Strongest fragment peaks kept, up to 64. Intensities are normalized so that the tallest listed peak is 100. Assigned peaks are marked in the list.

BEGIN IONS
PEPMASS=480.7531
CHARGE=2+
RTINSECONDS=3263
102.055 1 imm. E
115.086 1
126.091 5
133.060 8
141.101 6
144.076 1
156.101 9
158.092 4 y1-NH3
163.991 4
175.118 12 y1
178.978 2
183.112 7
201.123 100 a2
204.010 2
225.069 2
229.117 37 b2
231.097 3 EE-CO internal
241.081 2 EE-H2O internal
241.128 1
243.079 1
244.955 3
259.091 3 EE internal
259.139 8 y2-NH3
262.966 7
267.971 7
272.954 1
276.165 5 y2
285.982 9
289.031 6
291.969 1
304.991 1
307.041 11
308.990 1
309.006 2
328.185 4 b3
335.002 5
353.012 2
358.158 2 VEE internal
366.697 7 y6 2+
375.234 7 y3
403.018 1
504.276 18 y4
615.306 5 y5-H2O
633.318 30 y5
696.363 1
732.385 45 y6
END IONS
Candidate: DIVEEVTR
Posterior probability: 99%
Modifications: none | Calculated monoisotopic mass: 959.4924 Da | Precursor error: -0.8 ppm | Backbone bonds with an ion: 6 of 7 | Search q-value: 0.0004 | Order not fixed by the main ion series: D1-I2

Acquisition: Sample from Brugia malayi. The study maps N-linked glycosylation sites across the proteome of the filarial parasite Brugia malayi at three host stages: adult female worms, adult male worms and microfilariae. Tryptic peptides were deglycosylated with PNGase F in 18O water, either without enrichment (total) or after Fbs1-GYR enrichment of N-glycopeptides. Each stage sample was a pooled lysate analysed in technical triplicate. Sample conditions: material: whole worms; time: adult female; treatment: PNGase F deglycosylation in 18O water; extract: total tryptic peptides (no enrichment). Digested with trypsin. Instrument: Q Exactive; fragmentation: HCD.